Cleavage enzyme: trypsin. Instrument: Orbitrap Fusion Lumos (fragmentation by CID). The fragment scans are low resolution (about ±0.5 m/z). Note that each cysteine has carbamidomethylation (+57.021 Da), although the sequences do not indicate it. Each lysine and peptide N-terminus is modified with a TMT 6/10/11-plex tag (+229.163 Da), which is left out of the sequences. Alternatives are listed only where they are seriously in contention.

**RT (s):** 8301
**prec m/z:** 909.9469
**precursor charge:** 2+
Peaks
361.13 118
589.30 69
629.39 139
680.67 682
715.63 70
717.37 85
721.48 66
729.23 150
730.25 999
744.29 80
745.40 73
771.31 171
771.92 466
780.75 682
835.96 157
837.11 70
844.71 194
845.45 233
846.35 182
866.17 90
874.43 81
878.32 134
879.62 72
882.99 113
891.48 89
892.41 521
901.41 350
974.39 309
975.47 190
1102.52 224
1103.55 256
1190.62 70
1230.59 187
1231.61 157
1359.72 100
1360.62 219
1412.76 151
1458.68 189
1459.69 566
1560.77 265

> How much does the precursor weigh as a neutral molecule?
The expression (m/z − 1.00728) × 2 evaluates to 1817.879 Da.

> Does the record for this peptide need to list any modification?
Nope.

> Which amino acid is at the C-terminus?
Leucine or isoleucine (L/I)

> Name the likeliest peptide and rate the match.
EQAADTEGAQEVTQL (near certain, 99%)

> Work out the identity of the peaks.
y3 at 361.13; y5 at 589.30; b4 at 629.39; y6 at 717.37; b5 at 744.29; y7-NH3 at 771.31; b6 or y8 at 845.45; precursor-H2O++ at 901.41; y9 at 974.39; y9 isotope at 975.47; b9 at 1102.52; y11 at 1190.62; b10 at 1230.59; b10 isotope at 1231.61; b11 at 1359.72; b12 at 1458.68